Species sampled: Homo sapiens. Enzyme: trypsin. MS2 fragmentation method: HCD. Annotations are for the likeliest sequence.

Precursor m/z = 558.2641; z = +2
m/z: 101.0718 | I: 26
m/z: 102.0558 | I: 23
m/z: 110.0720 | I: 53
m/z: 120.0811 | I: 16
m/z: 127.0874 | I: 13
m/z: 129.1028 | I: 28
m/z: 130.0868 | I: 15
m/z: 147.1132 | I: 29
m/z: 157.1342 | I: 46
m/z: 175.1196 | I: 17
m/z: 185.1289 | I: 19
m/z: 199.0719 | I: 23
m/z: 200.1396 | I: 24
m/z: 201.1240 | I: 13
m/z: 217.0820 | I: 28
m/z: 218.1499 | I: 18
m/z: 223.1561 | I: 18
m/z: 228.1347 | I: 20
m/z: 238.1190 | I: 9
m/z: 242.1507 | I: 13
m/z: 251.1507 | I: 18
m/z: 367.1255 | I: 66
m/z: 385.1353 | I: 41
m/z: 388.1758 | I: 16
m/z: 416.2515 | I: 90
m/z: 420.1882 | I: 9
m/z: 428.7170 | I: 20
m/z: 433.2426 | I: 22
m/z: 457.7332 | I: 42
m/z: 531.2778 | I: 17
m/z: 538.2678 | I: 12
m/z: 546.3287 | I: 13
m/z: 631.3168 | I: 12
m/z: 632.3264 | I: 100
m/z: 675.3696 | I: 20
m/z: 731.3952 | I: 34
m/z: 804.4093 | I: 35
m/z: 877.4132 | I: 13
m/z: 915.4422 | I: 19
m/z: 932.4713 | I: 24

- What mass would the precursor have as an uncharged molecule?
  1114.514 Da, i.e. (m/z − 1.00728) × 2.

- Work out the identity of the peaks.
  y1 +K = 147.1132, y2 +A = 218.1499, y4 +PT = 416.2515, y5 +D = 531.2778, y6 +T = 632.3264, y7 +V = 731.3952, b4 = 385.1353, y1-H2O = 129.1028, y1-NH3 = 130.0868, y2-H2O = 200.1396, y2-NH3 = 201.1240, b4-H2O = 367.1255, imm(Q) = 101.0718, imm(E) = 102.0558

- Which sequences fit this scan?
  (pyro)-QGSEVTDPTAK (secure, 99%)
Further peaks fit a co-eluting peptide: ALQEELSQAK (2+, m/z 558.80): b2 = 185.1289, y4 = 433.2426, y5 = 546.3287, y6 = 675.3696, y7 = 804.4093, y8 = 932.4713